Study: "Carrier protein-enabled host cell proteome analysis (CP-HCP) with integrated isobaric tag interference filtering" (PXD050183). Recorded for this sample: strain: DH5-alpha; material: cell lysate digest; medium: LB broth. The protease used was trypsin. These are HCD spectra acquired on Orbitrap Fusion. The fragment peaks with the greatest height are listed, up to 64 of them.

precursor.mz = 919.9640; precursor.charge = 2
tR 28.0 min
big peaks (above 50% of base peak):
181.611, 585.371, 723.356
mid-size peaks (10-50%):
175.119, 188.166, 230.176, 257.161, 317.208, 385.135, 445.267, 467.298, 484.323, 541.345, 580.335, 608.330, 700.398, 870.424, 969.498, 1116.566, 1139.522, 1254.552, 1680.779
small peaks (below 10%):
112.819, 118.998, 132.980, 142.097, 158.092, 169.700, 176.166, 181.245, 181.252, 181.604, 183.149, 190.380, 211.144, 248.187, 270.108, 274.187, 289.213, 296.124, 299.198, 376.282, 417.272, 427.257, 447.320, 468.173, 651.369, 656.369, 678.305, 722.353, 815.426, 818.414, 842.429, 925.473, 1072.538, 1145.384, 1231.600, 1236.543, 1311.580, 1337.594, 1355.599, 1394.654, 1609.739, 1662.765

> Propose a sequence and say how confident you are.
(+229.16)-SQYDFPGDDTPIVR - 0.99

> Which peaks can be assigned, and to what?
y1-NH3 at 158.092; y1 at 175.119; int(PI-CO) at 183.149; int(PI) at 211.144; y2-NH3 at 257.161; int(PGD) at 270.108; y2 at 274.187; b1 at 317.208; int(PGDD) at 385.135; a2 at 417.272; b2-H2O at 427.257; b2 at 445.267; y4-NH3 at 467.298; y4 at 484.323; a3 at 580.335; y5 at 585.371; b3 at 608.330; y6 at 700.398; b4 at 723.356; y7 at 815.426; a5 at 842.429; b5 at 870.424; y9 at 969.498; y10 at 1116.566; b8 at 1139.522; y11 at 1231.600; b9-H2O at 1236.543; b9 at 1254.552; b10-H2O at 1337.594; b10 at 1355.599; y12 at 1394.654